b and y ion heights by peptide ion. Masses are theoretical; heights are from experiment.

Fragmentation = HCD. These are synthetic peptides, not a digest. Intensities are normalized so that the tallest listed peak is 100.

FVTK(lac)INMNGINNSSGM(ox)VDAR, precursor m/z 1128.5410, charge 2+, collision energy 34
• 175.119  18 y1
• 246.156  100 y2
• 247.144  33 b2
• 348.192  9 b3
• 361.183  17 y3
• 460.251  9 y4
• 548.308  18 b4
• 661.392  6 b5
• 664.308  7 y6
• 751.340  9 y7
• 838.372  9 y8
• 952.415  8 y9
• 1066.458  24 y10
• 1179.542  5 y11
• 1236.564  17 y12
• 1350.607  16 y13
• 1481.647  9 y14
• 1595.690  17 y15
• 1708.774  6 y16

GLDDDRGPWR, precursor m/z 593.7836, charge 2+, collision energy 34
• 171.113  17 b2
• 175.119  51 y1
• 286.140  4 b3
• 336.190  78 y5^2
• 361.198  2 y2
• 393.704  100 y6^2
• 401.167  1 b4
• 451.217  59 y7^2
• 458.251  8 y3
• 508.731  11 y8^2
• 515.273  31 y4
• 565.273  1 y9^2
• 671.374  2 y5
• 672.295  11 b6
• 729.316  6 b7
• 826.369  2 b8
• 1012.448  17 b9

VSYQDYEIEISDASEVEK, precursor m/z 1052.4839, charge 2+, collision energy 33
• 147.113  18 y1
• 187.108  19 b2
• 276.155  37 y2
• 375.224  38 y3
• 478.230  11 b4
• 504.266  27 y4
• 591.298  53 y5
• 593.257  22 b5
• 662.336  73 y6
• 756.320  8 b6
• 777.362  23 y7
• 864.395  100 y8
• 977.479  63 y9
• 998.447  9 b8
• 1106.521  93 y10
• 1219.605  67 y11
• 1348.648  44 y12
• 1511.711  30 y13
• 1626.738  22 y14

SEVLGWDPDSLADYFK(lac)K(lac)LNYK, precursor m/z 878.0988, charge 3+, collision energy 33
• 147.113  24 y1
• 217.082  100 b2
• 310.176  28 y2
• 316.150  74 b3
• 424.219  49 y3
• 429.234  11 b4
• 469.271  3 y6^2
• 486.256  8 b5
• 537.303  39 y4
• 542.805  9 y7^2
• 672.335  9 b6
• 737.419  56 y5
• 787.362  10 b7
• 923.467  5 y14^2
• 937.535  48 y6
• 1084.604  42 y7
• 1086.474  4 b10
• 1199.558  4 b11
• 1247.667  18 y8
• 1362.694  30 y9
• 1385.622  2 b13
• 1433.731  23 y10
• 1546.815  4 y11
• 1633.847  3 y12
• 1845.927  4 y14

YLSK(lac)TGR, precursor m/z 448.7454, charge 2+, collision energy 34
• 175.119  10 y1
• 232.140  3 y2
• 267.156  1 y4^2
• 277.155  5 b2
• 310.672  1 y5^2
• 333.188  11 y3
• 533.304  9 y4
• 620.336  100 y5
• 733.420  23 y6

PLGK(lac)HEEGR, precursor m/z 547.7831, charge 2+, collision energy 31
• 175.119  100 y1
• 211.144  52 b2
• 232.140  61 y2
• 268.166  21 b3
• 314.146  10 y5^2
• 361.183  23 y3
• 468.282  21 b4
• 490.226  54 y4
• 499.257  9 y8^2
• 605.341  9 b5
• 627.284  83 y5
• 734.383  32 b6
• 827.401  28 y6
• 863.426  3 b7
• 884.422  67 y7
• 997.506  14 y8

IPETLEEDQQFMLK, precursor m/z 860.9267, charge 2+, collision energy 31
• 147.113  100 y1
• 211.144  56 b2
• 260.197  77 y2
• 340.187  25 b3
• 391.237  55 y3
• 441.234  57 b4
• 538.306  39 y4
• 554.318  18 b5
• 666.364  24 y5
• 683.361  25 b6
• 794.423  21 y6
• 804.385  42 y13^2
• 812.404  13 b7
• 909.450  62 y7
• 927.431  10 b8
• 1038.492  82 y8
• 1055.489  8 b9
• 1167.535  94 y9
• 1183.548  14 b10
• 1280.619  20 y10
• 1330.616  7 b11
• 1381.667  77 y11
• 1510.709  48 y12
• 1574.741  1 b13
• 1607.762  21 y13

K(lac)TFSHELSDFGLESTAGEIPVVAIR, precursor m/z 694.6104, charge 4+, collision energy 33
• 175.119  8 y1
• 225.123  1 b3^2
• 288.203  2 y2
• 302.171  2 b2
• 327.719  18 y6^2
• 359.240  5 y3
• 384.261  1 y7^2
• 401.690  2 b6^2
• 441.207  1 b11^3
• 449.239  1 b3
• 458.232  2 b7^2
• 458.309  14 y4
• 501.748  1 b8^2
• 521.916  1 b13^3
• 557.377  7 y5
• 559.262  9 b9^2
• 632.796  3 b10^2
• 654.430  100 y6
• 661.307  27 b11^2
• 673.330  3 b5
• 717.849  6 b12^2
• 767.514  10 y7
• 773.378  2 b21^3
• 782.370  5 b13^2
• 802.373  4 b6
• 825.886  1 b14^2
• 887.473  1 y17^2
• 896.556  5 y8
• 915.457  7 b7
• 953.578  24 y9
• 1002.489  4 b8
• 1024.615  7 y10
• 1117.516  11 b9
• 1125.663  1 y11
• 1212.695  1 y12
• 1264.584  8 b10
• 1321.606  18 b11
• 1434.690  6 b12
• 1563.733  4 b13
• 1650.765  1 b14

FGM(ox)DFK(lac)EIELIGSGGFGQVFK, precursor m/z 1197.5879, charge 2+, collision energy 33
• 147.113  11 y1
• 205.097  11 b2
• 294.181  25 y2
• 352.133  15 b3
• 393.250  19 y3
• 467.159  33 b4
• 578.330  26 y5
• 725.398  11 y6
• 782.420  9 y7
• 839.441  20 y8
• 926.473  18 y9
• 943.387  10 b7
• 983.495  100 y10
• 1056.471  7 b8
• 1096.579  33 y11
• 1185.513  13 b9
• 1209.663  32 y12
• 1338.705  29 y13
• 1451.789  19 y14
• 1580.832  14 y15

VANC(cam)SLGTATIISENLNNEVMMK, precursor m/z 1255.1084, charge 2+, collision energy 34
• 147.113  32 y1
• 171.113  14 b2
• 278.153  16 y2
• 285.156  35 b3
• 409.194  33 y3
• 508.262  39 y4
• 637.305  21 y5
• 751.348  47 y6
• 865.391  22 y7
• 978.475  23 y8
• 1308.592  100 y11
• 1421.676  54 y12
• 1635.808  30 y14
• 1706.845  25 y15
• 1807.893  21 y16
• 1864.914  26 y17

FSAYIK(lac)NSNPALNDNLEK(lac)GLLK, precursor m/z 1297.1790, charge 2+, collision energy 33
• 147.113  7 y1
• 235.108  13 b2
• 260.197  9 y2
• 306.145  23 b3
• 373.281  4 y3
• 430.302  31 y4
• 469.208  23 b4
• 582.292  10 b5
• 630.419  32 y5
• 748.920  2 y13^2
• 759.461  22 y6
• 782.408  8 b6
• 861.410  2 b15^2
• 872.545  11 y7
• 896.451  3 b7
• 983.483  6 b8
• 986.588  23 y8
• 1097.526  4 b9
• 1101.615  16 y9
• 1215.658  42 y10
• 1328.742  27 y11
• 1399.779  12 y12
• 1496.832  100 y13
• 1610.875  13 y14
• 1697.907  13 y15
• 1811.950  17 y16